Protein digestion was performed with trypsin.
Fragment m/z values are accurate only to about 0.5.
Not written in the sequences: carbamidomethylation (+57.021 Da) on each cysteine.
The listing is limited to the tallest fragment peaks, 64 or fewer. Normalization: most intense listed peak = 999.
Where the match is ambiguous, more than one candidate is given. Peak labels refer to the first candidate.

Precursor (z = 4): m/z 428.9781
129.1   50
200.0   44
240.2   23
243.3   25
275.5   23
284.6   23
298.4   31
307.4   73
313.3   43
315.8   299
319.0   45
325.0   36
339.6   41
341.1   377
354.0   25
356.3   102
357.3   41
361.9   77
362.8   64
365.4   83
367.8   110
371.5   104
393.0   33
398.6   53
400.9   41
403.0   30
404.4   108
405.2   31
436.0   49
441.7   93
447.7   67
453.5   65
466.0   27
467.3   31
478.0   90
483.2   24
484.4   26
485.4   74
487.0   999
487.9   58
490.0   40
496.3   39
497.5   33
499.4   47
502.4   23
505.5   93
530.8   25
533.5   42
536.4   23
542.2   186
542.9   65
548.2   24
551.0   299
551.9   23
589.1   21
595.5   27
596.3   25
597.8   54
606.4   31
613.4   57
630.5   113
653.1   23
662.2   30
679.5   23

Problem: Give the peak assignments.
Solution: [(404.4, "y3"), (630.5, "y5"), (315.8, "y5++"), (365.4, "y6++"), (487.0, "y9++"), (551.0, "y10++"), (367.8, "y10+++"), (679.5, "y12++"), (505.5, "y14+++"), (356.3, "b4"), (485.4, "b5"), (371.5, "b7++"), (478.0, "y9-H2O++"), (240.2, "b3-NH3"), (405.2, "y3 M+1")]

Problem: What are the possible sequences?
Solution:
- AKGVEQQDGAVPEKTR (prob. 0.99)

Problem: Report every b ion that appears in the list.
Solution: b4, b5 and b7.